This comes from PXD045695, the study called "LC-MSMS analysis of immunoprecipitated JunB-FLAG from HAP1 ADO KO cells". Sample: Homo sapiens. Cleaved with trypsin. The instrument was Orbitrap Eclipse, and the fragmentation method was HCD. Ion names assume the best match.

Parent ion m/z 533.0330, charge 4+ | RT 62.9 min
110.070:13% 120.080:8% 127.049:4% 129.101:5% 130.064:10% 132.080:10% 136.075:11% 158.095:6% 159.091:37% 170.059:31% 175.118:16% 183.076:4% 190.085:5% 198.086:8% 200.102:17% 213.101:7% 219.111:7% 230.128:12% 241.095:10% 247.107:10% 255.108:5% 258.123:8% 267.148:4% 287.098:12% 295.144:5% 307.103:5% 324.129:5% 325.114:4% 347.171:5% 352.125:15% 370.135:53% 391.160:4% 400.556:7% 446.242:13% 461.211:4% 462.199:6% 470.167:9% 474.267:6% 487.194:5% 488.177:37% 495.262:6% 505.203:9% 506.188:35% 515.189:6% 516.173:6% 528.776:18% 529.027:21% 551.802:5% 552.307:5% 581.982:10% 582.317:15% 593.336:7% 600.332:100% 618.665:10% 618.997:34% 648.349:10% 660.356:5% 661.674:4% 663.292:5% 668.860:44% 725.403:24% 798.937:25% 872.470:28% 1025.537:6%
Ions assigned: 175.118: y1, 474.267: y4, 495.262: y8(2+), 551.802: y9(2+), 600.332: y10(2+), 400.556: y10(3+), 668.860: y11(2+), 446.242: y11(3+), 725.403: y12(2+), 798.937: y13(2+), 872.470: y14(2+), 581.982: y14(3+), 648.349: y16(3+), 258.123: b2, 663.292: b5-NH3, 230.128: a2, 528.776: parent-NH3(4+), 200.102: internal-AQ, 267.148: internal-FF-CO, 295.144: internal-FF, 347.171: internal-AQF, 110.070: imm(H), 120.080: imm(F), 159.091: imm(W), 529.027: parent-NH3(4+) iso1, 552.307: y9(2+) iso1, 582.317: y14(3+) iso1
Peptide call: WAQFFIHPLMIRDAIDR, 0.99
Chemical formula: C100H149N27O23S; Calculated mass: 2128.1040 Da; Intensity explained: 53%; Bonds covered: 11 of 16; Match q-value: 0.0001; Species: Homo sapiens; Measured neutral mass: 2128.103 Da